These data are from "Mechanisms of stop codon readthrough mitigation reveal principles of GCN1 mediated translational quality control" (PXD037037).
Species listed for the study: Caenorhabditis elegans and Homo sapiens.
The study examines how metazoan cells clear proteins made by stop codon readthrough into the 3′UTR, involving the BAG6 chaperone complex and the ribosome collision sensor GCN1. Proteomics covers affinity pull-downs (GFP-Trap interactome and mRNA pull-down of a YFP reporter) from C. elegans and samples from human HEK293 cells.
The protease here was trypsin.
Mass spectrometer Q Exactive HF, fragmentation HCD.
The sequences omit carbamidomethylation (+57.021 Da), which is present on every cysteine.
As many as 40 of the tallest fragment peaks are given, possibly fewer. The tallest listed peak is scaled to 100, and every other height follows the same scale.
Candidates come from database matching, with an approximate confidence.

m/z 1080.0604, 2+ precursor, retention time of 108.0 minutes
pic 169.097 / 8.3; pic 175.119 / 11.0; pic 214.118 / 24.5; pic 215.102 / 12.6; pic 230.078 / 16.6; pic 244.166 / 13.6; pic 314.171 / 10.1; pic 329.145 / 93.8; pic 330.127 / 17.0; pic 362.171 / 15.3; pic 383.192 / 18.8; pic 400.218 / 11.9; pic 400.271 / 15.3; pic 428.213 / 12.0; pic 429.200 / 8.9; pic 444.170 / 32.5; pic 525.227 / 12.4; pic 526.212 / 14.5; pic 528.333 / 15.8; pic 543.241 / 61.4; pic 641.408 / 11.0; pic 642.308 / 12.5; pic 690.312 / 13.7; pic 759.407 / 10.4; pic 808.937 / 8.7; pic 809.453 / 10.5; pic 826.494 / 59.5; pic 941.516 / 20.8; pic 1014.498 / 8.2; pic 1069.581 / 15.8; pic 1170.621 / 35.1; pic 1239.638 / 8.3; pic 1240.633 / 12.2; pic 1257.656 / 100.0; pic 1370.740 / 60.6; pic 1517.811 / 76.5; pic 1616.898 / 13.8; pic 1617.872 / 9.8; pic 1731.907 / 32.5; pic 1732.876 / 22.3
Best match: VNDVDVFLSTQDGQIQRPK (99%)
Modified residues: none; Precursor mass error: +2.0 ppm; Explained intensity: 89%; Cleavages seen: 15 of 18; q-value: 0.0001; Neutral mass: 2158.106 Da
Marked peaks:
pic 169.097 / 8.3 <n/a>; pic 175.119 / 11.0 <n/a>; pic 214.118 / 24.5 <b(2)+>; pic 215.102 / 12.6 <DV internal>; pic 230.078 / 16.6 <ND internal>; pic 244.166 / 13.6 <y(2)+>; pic 314.171 / 10.1 <VDV internal>; pic 329.145 / 93.8 <b(3)+>; pic 330.127 / 17.0 <DVD internal>; pic 362.171 / 15.3 <DVF internal>; pic 383.192 / 18.8 <n/a>; pic 400.218 / 11.9 <a(4)+>; pic 400.271 / 15.3 <y(3)+>; pic 428.213 / 12.0 <b(4)+>; pic 429.200 / 8.9 <DVDV internal>; pic 444.170 / 32.5 <NDVD internal>; pic 525.227 / 12.4 <b(5)-H2O+>; pic 526.212 / 14.5 <b(5)-NH3+>; pic 528.333 / 15.8 <y(4)+>; pic 543.241 / 61.4 <b(5)+>; pic 641.408 / 11.0 <y(5)+>; pic 642.308 / 12.5 <b(6)+>; pic 690.312 / 13.7 <n/a>; pic 759.407 / 10.4 <y(13)++>; pic 808.937 / 8.7 <y(14)++>; pic 809.453 / 10.5 <y(7)-NH3+>; pic 826.494 / 59.5 <y(7)+>; pic 941.516 / 20.8 <y(8)+>; pic 1014.498 / 8.2 <n/a>; pic 1069.581 / 15.8 <y(9)+>; pic 1170.621 / 35.1 <y(10)+>; pic 1239.638 / 8.3 <y(11)-H2O+>; pic 1240.633 / 12.2 <y(11)-NH3+>; pic 1257.656 / 100.0 <y(11)+>; pic 1370.740 / 60.6 <y(12)+>; pic 1517.811 / 76.5 <y(13)+>; pic 1616.898 / 13.8 <n/a>; pic 1617.872 / 9.8 <n/a>; pic 1731.907 / 32.5 <y(15)+>; pic 1732.876 / 22.3 <n/a>